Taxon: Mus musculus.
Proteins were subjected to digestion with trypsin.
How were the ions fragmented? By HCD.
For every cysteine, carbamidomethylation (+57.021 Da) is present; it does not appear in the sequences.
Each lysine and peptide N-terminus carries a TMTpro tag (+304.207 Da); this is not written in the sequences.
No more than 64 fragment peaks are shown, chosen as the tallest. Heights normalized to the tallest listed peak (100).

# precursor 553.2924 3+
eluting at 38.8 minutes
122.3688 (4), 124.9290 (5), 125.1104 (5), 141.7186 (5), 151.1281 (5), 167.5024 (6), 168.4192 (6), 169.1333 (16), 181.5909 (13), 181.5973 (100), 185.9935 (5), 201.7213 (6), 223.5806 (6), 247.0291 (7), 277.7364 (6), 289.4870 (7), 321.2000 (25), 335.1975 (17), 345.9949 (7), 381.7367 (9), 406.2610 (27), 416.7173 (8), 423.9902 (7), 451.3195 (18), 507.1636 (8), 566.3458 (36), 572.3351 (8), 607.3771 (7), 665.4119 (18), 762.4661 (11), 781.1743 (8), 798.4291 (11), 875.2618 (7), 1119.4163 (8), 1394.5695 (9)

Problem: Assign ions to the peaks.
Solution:
451.3195,y1
566.3458,y2
665.4119,y3
762.4661,y4
381.7367,y4 2+
406.2610,b1
572.3351,b3-H3PO4
798.4291,b5-H3PO4

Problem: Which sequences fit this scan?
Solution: TPS(+79.97)PEPVDK
Confidence in the match: 99%
Close rivals: none in contention

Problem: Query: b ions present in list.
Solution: b1.